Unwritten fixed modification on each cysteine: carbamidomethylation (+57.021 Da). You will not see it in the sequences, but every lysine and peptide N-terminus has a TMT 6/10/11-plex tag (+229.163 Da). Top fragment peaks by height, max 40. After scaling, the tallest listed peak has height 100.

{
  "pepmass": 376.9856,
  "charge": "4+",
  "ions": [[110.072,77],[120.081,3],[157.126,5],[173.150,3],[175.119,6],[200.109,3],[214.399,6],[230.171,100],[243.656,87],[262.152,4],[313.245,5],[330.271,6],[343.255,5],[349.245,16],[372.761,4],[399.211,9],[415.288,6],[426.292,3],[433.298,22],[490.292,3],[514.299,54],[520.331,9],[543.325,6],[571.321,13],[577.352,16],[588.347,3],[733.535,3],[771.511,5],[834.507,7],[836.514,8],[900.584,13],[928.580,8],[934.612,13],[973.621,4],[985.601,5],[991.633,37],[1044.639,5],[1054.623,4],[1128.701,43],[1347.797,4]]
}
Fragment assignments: y2 at 433.298, y3 at 520.331, y4 at 577.352, y5 at 934.612, y6 at 991.633, y7 at 1128.701, b2 at 514.299, b3 at 571.321, b4 at 928.580, b5 at 985.601, y2-H2O at 415.288, y6-H2O at 973.621, b6-H2O at 1054.623, a1 at 349.245, a3 at 543.325, a4 at 900.584, Imm-H at 110.072, Imm-F at 120.081, whole tag at 230.171
Sequences that fit:
1. FHGKGSGK: near certain
Monoisotopic mass: 1503.9130 Da
Precursor neutral mass: 1503.913 Da
Order not fixed by the main ion series: G7-K8

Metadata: Biological source: Homo sapiens. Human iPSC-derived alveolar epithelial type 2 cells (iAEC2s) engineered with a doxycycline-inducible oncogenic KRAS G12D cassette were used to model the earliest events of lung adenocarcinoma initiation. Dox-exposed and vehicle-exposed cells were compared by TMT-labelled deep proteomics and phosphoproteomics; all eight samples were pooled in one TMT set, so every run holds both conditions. Experimental condition: strain: iPSC line with NKX2-1 GFP and SFTPC tdTomato reporters; material: iPSC-derived alveolar epithelial type 2 cells; genotype: doxycycline-inducible KRAS G12D in AAVS1; extract: whole proteome; tmt mix: doxycycline vs vehicle. Protease: trypsin. Spectra from Q Exactive HF-X. Fragments with a clear isotope pattern were recalculated as singly charged ions.